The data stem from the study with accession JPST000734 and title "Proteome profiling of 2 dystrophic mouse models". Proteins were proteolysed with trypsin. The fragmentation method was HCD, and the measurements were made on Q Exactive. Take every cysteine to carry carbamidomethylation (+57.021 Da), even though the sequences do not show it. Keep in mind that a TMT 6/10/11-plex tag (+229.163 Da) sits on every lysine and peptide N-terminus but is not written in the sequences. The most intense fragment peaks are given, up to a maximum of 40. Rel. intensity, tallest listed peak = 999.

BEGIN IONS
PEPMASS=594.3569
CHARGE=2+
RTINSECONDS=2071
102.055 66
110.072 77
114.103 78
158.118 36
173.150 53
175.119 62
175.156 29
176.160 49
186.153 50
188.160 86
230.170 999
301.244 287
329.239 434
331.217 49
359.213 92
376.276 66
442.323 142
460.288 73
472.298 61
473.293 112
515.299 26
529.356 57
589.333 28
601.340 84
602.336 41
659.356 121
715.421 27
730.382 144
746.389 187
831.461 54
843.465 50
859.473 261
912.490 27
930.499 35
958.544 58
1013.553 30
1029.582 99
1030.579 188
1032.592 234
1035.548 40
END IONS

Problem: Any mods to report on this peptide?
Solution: Yes. Mods: dehydration on D6.

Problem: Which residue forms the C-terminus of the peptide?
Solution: K (lysine).

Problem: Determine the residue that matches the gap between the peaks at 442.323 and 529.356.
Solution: Taking the difference yields 87.033, in agreement with serine (S), residue mass 87.032.

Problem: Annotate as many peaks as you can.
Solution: 376.276 y1 | 473.293 y2 | 602.336 y3 | 659.356 y4 | 746.389 y5 | 859.473 y6 | 329.239 b1 | 442.323 b2 | 529.356 b3 | 715.421 b5 | 301.244 a1 | 102.055 imm. E | 230.170 cleaved tag

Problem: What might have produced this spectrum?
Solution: VLSGED[Dehydrated]K
Chance of being right: 90%

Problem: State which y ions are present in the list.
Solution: y1, y2, y3, y4, y5 and y6.

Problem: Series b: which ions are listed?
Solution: b1, b2, b3 and b5.